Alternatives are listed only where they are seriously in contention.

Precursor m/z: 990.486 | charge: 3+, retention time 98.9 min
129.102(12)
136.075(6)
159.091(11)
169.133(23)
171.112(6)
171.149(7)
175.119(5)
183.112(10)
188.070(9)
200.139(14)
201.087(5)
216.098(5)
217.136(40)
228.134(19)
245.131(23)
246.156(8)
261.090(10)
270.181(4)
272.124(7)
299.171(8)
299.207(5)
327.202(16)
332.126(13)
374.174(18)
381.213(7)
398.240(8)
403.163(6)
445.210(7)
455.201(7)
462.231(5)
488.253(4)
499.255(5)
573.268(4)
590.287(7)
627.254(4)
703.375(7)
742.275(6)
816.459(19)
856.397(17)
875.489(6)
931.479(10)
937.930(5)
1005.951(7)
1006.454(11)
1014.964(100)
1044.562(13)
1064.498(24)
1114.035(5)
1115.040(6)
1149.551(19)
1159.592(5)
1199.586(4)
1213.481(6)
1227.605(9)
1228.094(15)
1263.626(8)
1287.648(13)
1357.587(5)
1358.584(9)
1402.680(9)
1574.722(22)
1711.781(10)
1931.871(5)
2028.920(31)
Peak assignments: 175.12: y1 +R, 246.16: y2 +A, 462.23: y4 +SE, 590.29: y5 +Q, 703.38: y6 +L, 816.46: y7 +L, 931.48: y8 +D, 1044.56: y9 +I, 1159.59: y10 +D, 1287.65: y11 +Q, 1402.68: y12 +D, 1574.72: y14 +GD, 1711.78: y15 +H, 856.40: y15²⁺, 937.93: y16²⁺ +Y, 1931.87: y17 +G, 2028.92: y18 +P, 1014.96: y18²⁺, 1064.50: y19²⁺ +V, 1114.04: y20²⁺ +V, 1149.55: y21²⁺ +A, 1227.61: y23²⁺ +GV, 245.13: b2 +LM, 374.17: b3 +E, 445.21: b4 +A, 573.27: b6 +AG, 1005.95: y18-H2O²⁺, 1006.45: y18-NH3²⁺, 217.14: a2, 171.11: internal VA, 201.09: internal EA, 216.10: internal QS, 228.13: internal AGV, 261.09: internal ME, 270.18: internal VAV, 272.12: internal EAA, 299.17: internal AAGV, 327.20: internal GVAV, 332.13: internal MEA, 403.16: internal MEAA, 455.20: internal PGYH, 627.25: internal PGYHGD, 136.08: Y immonium
Putative IDs:
1. LMEAAGVAVVPGYHGDDQDIDLLQSEAR | 0.90
Mods: none; Monoisotopic mass: 2968.4237 Da; Matched intensity: 76%; Backbone bonds with an ion: 24 of 27; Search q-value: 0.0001; Protein: Methylcrotonoyl-CoA carboxylase subunit alpha, mitochondrial (AXG93_3437s1140, A0A176W0T2); Location: 197-224; Stretches of unproven order: L1-M2, G15-D16, S25-E26

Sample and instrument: The sample derives from Marchantia polymorpha. Enzyme used for proteolysis: trypsin. The measurements used Orbitrap Exploris 480 as the mass spectrometer and HCD for fragmentation.